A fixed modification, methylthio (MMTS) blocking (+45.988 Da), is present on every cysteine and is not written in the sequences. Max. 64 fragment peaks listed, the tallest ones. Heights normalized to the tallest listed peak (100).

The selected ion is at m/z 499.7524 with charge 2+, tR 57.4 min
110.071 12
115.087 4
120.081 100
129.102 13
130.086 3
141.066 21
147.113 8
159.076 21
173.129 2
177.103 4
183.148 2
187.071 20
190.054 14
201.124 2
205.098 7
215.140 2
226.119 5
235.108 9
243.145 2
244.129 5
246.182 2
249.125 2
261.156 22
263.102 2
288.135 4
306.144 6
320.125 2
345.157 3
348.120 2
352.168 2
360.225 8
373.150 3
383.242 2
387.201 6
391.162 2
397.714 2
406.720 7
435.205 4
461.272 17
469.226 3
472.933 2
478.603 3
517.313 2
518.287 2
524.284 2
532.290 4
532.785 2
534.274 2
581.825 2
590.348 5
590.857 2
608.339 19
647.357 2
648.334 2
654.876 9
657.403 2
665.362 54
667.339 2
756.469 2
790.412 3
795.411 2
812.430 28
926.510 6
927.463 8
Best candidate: ADFGFTVNK (confident, 99%)
Formula: C46H67N11O14; Mass error: +3.4 ppm; Bonds covered: 8 of 8; From protein: Sarcosine dehydrogenase, mitochondrial (Sardh, Q64380); Taxon: Rattus norvegicus; Precursor neutral mass: 997.490 Da; Stretches of unproven order: none
Fragment matches: {"imm. F": 120.081, "y1-H2O": 129.102, "y1-NH3": 130.086, "y1": 147.113, "a2": 159.076, "internal TV-CO": 173.129, "internal FG-CO": 177.103, "b2": 187.071, "internal TV": 201.124, "internal FG": 205.098, "internal DF-CO": 235.108, "y2-H2O": 243.145, "y2-NH3": 244.129, "internal FT": 249.125, "y2": 261.156, "internal DF": 263.102, "a3": 306.144, "internal DFG": 320.125, "internal FGF": 352.168, "y3": 360.225, "b4-H2O": 373.150, "b4": 391.162, "y7-H2O 2+": 397.714, "y7 2+": 406.720, "y4": 461.272, "y5": 608.339, "y6-H2O": 647.357, "y6-NH3": 648.334, "y6": 665.362, "y7-NH3": 795.411, "y7": 812.430, "y8": 927.463}

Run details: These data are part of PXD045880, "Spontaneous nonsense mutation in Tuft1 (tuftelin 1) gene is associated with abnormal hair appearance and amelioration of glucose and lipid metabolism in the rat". Sample species: Rattus norvegicus. Experimental condition: strain: BXH6 recombinant inbred; material: liver; genotype: wild type. Peptides were generated by digestion with trypsin. Tandem mass spectra were obtained on Orbitrap Exploris 480 by means of HCD fragmentation.